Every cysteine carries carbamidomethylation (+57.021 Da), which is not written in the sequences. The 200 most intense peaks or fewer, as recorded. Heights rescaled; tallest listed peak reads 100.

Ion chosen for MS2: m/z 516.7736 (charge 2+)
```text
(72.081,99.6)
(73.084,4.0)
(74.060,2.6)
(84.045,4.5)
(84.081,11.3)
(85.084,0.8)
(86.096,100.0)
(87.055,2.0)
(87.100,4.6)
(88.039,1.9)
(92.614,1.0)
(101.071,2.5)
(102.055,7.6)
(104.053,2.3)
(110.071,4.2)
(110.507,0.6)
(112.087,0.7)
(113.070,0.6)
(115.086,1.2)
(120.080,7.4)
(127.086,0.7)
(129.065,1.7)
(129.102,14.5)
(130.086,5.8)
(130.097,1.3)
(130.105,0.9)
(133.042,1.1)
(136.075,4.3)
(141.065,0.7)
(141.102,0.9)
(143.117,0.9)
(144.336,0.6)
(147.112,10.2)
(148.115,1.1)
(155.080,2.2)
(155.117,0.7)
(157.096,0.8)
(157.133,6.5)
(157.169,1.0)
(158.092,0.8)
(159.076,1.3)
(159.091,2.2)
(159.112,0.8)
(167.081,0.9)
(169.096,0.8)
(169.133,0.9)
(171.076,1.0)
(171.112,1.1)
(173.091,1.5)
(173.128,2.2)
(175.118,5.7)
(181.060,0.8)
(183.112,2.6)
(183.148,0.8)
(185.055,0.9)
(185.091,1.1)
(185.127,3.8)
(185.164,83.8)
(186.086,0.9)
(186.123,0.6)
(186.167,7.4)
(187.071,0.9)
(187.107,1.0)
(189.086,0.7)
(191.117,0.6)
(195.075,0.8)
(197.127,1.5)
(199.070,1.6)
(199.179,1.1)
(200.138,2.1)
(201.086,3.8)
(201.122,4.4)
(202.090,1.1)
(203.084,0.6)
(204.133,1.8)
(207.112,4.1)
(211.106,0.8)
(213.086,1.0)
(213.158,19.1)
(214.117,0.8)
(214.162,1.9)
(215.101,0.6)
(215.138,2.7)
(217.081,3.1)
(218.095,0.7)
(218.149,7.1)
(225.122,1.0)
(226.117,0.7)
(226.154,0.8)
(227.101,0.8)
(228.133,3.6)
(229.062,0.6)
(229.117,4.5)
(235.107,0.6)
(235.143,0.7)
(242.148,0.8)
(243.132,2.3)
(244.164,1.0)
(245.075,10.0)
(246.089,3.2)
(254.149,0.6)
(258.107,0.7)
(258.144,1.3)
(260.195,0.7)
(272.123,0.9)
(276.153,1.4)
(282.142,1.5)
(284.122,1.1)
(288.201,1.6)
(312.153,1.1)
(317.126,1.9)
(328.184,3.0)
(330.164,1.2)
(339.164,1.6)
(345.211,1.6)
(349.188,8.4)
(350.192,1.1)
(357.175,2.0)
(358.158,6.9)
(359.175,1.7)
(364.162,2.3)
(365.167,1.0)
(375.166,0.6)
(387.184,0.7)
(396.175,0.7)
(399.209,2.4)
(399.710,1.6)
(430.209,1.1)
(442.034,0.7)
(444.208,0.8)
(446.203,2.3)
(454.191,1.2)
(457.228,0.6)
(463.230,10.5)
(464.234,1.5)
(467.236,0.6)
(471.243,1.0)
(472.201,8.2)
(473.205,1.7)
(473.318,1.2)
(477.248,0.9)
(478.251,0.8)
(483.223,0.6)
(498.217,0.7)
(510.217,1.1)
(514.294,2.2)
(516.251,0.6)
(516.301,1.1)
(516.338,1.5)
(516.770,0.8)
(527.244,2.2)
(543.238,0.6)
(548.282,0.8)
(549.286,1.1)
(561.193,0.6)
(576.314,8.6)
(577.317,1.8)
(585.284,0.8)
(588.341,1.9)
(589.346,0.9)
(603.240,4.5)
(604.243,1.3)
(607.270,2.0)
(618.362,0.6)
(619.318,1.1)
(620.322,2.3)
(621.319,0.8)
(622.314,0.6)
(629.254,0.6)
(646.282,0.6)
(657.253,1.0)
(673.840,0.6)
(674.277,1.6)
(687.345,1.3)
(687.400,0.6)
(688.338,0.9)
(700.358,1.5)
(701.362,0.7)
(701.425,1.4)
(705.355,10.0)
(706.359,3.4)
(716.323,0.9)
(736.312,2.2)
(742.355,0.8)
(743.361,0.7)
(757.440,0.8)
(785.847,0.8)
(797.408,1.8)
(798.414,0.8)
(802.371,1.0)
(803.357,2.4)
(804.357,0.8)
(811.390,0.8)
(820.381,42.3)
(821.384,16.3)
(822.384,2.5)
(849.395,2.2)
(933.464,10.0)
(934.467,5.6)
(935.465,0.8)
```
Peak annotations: immonium V = 72.081, immonium V isotope = 73.084, immonium E-H2O = 84.045, immonium K-NH3 = 84.081, immonium K-NH3 isotope = 85.084, immonium L/I = 86.096, immonium N = 87.055, immonium L/I isotope = 87.100, immonium D = 88.039, immonium E = 102.055, immonium M = 104.053, y1-H2O = 129.102, y1-NH3 = 130.086, y1-H2O isotope = 130.105, y1 = 147.112, y1 isotope = 148.115, a2 = 185.164, a2 isotope = 186.167, y2-H2O = 200.138, y2-NH3 = 201.122, int MA = 203.084, b2 = 213.158, b2 isotope = 214.162, int EL-CO = 215.138, int DE-CO = 217.081, int NM-CO = 218.095, y2 = 218.149, int EL-H2O = 225.122, int LN = 228.133, int LD = 229.117, int EL = 243.132, int DE = 245.075, int NM = 246.089, int NMA = 317.126, b3 = 328.184, int ELN-H2O = 339.164, y3 = 349.188, y3 isotope = 350.192, int ELN = 357.175, int LDE = 358.158, int LNM = 359.175, int LNMA = 430.209, y4-NH3 = 446.203, b4 = 457.228, y4 = 463.230, y4 isotope = 464.234, y8²⁺ = 467.236, int LDEL = 471.243, int DELN = 472.201, int DELN isotope = 473.205, precursor²⁺ = 516.770, y5 = 576.314, y5 isotope = 577.317, y6-H2O = 687.345, y6 = 705.355, y6 isotope = 706.359, y7-H2O = 802.371, y7-NH3 = 803.357, y7-NH3 isotope = 804.357, y7 = 820.381, y7 isotope = 821.384, y7 2nd isotope = 822.384, y8 = 933.464, y8 isotope = 934.467, y8 2nd isotope = 935.465
Sequences that fit:
1. VLDELNMAK - firm, 99%
Formula: C44H77N11O15S; Theoretical neutral mass: 1031.5321 Da; Mass error: +0.5 ppm; Share of listed intensity explained: 76%; Bond coverage: 8 of 8; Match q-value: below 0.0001; Protein: Keratin, type I cytoskeletal 13-like (LOC115575999, A0A671WD09); Taxon: Sparus aurata; Residues the ladder does not order: none

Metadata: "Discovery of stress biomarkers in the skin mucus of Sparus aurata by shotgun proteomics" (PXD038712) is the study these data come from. In terms of species, the sample is from Sparus aurata. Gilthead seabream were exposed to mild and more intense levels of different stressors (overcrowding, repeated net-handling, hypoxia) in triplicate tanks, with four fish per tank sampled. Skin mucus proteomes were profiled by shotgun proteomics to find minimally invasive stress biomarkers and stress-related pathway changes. The sample: material: skin mucus; treatment: hypoxia. Protein cleavage by trypsin. Acquisition instrument: Q Exactive.